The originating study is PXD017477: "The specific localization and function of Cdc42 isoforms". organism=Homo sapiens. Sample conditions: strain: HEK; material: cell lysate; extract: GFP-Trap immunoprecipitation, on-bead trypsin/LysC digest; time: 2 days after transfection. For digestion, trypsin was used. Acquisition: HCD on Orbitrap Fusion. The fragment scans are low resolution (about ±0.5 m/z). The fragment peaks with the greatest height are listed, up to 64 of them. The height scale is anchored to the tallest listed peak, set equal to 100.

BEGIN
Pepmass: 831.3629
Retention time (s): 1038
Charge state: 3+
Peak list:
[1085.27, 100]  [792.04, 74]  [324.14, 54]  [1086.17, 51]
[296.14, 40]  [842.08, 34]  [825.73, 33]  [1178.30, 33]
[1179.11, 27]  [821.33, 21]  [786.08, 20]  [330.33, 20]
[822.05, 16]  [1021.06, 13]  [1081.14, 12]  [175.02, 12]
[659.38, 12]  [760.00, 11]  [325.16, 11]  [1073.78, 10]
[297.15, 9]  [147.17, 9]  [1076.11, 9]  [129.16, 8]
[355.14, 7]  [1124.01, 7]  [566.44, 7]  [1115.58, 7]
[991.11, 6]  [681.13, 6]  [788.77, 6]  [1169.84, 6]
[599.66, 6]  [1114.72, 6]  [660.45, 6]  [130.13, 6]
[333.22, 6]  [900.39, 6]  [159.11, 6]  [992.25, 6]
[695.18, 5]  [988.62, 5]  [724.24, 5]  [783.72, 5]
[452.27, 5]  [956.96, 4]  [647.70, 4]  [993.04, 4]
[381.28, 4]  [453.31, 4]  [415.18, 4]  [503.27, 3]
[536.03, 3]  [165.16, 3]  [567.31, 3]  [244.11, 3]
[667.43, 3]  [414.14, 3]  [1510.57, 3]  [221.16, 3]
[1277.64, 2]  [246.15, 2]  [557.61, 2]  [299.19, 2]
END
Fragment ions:
| m/z | ion |
|---|---|
| 175.02 | y1 |
| 659.38 | y5 |
| 330.33 | y5++ |
| 566.44 | y9++ |
| 647.70 | y10++ |
| 842.08 | y14++ |
| 1021.06 | y17++ |
| 1085.27 | y19++ |
| 1178.30 | y20++ |
| 324.14 | b2 |
| 381.28 | b3 |
| 452.27 | b4 |
| 695.18 | b6 |
| 599.66 | b11++ |
| 414.14 | y3-H2O |
| 415.18 | y3-NH3 |
| 1277.64 | y10-NH3 |
| 1076.11 | y19-H2O++ |
| 296.14 | a2 |
| 825.73 | parent-H2O+++ |
| 159.11 | imm. W |
| 660.45 | y5 iso1 |
Best hit: HWGAGWDGGHHYPEMDARQER
P(correct): 99%
Molecular formula: C108H146N36O32S
Explained intensity: 50%
Bond coverage: 10 of 20
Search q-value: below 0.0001
Source protein: Cdc42 effector protein 1 (CDC42EP1, Q00587)
Location: 320-340
Precursor neutral mass: 2491.067 Da